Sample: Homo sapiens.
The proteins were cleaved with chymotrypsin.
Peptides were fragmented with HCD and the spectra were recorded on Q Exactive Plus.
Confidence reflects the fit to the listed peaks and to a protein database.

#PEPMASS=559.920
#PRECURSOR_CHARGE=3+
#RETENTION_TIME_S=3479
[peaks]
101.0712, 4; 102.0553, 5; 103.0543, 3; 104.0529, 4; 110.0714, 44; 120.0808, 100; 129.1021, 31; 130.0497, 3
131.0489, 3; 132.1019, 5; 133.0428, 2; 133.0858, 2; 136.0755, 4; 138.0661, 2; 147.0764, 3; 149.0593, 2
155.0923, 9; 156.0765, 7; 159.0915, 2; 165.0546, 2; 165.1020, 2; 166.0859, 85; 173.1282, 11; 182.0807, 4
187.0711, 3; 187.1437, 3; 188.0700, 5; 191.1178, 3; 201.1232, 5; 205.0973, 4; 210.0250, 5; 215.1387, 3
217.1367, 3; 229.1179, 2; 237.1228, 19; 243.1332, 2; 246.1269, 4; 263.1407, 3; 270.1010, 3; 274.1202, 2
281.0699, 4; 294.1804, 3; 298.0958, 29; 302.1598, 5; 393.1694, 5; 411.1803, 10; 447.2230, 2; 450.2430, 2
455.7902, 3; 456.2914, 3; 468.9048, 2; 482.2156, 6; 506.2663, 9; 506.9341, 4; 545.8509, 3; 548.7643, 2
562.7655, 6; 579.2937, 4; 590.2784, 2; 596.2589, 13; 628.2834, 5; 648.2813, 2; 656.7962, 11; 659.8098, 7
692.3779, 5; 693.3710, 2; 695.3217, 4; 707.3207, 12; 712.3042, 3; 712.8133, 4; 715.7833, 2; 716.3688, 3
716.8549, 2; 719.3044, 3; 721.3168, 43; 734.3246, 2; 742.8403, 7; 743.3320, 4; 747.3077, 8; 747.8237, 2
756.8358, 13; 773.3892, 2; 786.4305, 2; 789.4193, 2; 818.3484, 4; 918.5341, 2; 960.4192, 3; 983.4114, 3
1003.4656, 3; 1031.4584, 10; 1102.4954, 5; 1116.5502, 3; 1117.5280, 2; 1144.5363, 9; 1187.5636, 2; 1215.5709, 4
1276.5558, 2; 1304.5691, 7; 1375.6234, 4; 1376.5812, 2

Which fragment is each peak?
immonium E at 102.0553, immonium M at 104.0529, immonium H at 110.0714, immonium F at 120.0808, immonium C(cam) at 133.0428, y_1 at 166.0859, int GE at 187.0711, y_2 at 237.1228, int C(cam)I-28 at 246.1269, a_2 at 270.1010, int C(cam)I at 274.1202, b_2 at 298.0958, b_3-18 at 393.1694, b_3 at 411.1803, b_4 at 482.2156, b_10^2 at 562.7655, b_5 at 596.2589, b_11^2 at 628.2834, b_12-17^2 at 648.2813, b_12^2 at 656.7962, b_6 at 695.3217, b_13^2 at 721.3168, b_14-18^2 at 747.8237, b_14^2 at 756.8358

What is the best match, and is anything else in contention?
HC(cam)IANVGSREMGEAF, 0.99

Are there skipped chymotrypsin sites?
Missed sites: 0.

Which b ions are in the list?
b2, b3, b4, b5, b6, b10, b11, b12, b13 and b14.